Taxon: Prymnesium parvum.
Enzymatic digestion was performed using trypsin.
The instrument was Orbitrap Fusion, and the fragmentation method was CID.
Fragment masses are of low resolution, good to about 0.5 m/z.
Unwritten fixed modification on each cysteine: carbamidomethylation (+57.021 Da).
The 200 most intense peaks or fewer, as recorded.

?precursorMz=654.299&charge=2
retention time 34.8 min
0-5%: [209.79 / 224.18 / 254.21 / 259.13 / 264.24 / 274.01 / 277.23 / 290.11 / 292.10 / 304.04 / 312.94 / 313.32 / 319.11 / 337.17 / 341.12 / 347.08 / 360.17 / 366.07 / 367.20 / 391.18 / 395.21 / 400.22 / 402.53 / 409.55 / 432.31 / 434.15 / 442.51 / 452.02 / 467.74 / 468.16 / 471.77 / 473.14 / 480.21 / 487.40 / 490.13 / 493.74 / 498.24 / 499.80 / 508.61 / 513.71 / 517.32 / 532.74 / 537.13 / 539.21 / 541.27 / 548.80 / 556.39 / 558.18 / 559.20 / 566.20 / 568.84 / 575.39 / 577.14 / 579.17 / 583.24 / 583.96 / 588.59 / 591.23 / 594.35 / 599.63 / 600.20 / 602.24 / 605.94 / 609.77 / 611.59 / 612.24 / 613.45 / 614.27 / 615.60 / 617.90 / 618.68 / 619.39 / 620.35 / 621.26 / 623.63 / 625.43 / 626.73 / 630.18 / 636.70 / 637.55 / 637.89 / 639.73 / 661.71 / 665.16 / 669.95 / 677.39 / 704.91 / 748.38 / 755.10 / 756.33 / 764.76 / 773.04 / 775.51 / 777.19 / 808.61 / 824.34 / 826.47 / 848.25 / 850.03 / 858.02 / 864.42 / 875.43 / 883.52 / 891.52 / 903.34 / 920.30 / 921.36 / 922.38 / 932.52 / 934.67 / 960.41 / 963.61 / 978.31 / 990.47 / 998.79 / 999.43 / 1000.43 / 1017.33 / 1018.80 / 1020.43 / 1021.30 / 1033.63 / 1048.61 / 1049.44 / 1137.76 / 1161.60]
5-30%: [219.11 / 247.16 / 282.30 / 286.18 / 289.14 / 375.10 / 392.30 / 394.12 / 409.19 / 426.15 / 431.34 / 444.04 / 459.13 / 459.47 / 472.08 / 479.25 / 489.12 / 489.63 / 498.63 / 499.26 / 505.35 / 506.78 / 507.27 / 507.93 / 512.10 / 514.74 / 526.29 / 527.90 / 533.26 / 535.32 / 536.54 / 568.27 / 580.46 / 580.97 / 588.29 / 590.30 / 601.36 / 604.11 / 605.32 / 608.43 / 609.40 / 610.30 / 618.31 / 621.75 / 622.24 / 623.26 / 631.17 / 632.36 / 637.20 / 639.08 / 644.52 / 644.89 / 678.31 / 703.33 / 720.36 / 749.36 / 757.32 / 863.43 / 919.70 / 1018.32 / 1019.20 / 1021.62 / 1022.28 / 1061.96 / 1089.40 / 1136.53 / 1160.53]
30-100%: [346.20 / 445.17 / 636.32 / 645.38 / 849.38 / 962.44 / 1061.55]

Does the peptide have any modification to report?
Yes, list oxidation on M1.

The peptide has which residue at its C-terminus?
Lysine (K).

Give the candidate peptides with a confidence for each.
{"M[+15.9949]VVIEDCPNSK": "99%"}

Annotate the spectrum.
219.11 [a2]; 247.16 [b2]; 346.20 [b3]; 431.34 [a4]; 445.17 [y4]; 459.47 [b4]; 588.29 [b5 or y5-NH3]; 605.32 [y5]; 645.38 [parent-H2O 2+]; 703.33 [b6]; 720.36 [y6]; 849.38 [y7]; 863.43 [b7]; 864.42 [b7 iso1]; 960.41 [b8]; 962.44 [y8]; 963.61 [y8 iso1]; 1061.55 [y9]